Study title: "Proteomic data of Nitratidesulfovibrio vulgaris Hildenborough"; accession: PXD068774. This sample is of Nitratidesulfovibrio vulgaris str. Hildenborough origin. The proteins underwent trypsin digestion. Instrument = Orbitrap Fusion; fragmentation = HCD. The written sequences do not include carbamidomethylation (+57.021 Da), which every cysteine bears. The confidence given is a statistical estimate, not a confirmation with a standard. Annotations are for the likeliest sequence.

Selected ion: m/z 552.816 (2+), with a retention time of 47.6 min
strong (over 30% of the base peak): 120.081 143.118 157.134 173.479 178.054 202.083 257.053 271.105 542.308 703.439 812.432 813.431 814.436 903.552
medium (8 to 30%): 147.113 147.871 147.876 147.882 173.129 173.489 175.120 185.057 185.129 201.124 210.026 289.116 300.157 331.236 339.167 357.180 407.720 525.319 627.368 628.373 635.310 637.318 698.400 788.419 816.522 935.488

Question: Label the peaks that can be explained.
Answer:
147.113 → y1 +K
331.236 → y3 +AL
703.439 → y7
816.522 → y8 +I
903.552 → y9 +S
202.083 → b2 +SN
289.116 → b3 +S
185.057 → b2-NH3
271.105 → b3-H2O

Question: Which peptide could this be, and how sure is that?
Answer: SNSISSVVALK
Conf.: very high

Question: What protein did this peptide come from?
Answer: Heterodisulfide reductase, iron-sulfur-binding subunit, putative (DVU_0849, Q72DT0), residues 355 to 365.

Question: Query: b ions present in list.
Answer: b2 and b3.

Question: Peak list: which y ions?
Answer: y1, y3, y7, y8 and y9.